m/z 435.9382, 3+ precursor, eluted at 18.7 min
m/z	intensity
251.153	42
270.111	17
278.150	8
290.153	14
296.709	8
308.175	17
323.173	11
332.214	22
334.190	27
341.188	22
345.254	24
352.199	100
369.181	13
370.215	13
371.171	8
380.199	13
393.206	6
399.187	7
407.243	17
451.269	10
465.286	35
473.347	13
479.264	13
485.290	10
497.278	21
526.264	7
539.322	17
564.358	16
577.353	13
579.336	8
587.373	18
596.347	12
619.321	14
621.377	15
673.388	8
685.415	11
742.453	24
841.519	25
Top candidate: TLHIVGPDKVVK, 99%
Modified residues: none; Formula: C60H104N16O16; Matched intensity: 60%; Bond coverage: 6 of 11; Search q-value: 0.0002; Source protein: 1-Cys peroxiredoxin PER1 (PER1, P52572); Measured neutral mass: 1304.793 Da; Order not shown by the fragments: T1-H3, P7-D8, V10-K12
What each peak is: y3 345.254, y4 473.347, y7 742.453, y8 841.519, b3 352.199, b4 465.286, b5 564.358, b6 621.377, b3-H2O 334.190, int(LH) 251.153, int(GPD) 270.111, int(PDK) 341.188, int(VGPD) 369.181, int(HIVG) 407.243, int(PDKVV) 539.322

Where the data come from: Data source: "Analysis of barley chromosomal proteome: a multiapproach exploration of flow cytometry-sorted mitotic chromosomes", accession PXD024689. Material from Hordeum vulgare was analysed. Formaldehyde-fixed flow-sorted chromosomes were decrosslinked by heat, DNA digested by nuclease, proteins digested with trypsin in-gel or in-solution, peptides fractionated by SCX or reversed-phase microgradient, then nanoLC-MS/MS on a maXis UHR-Q-TOF, top-5 data-dependent CID. Experimental condition: strain: Morex. The proteins underwent trypsin digestion. Tandem mass spectra were obtained on maXis.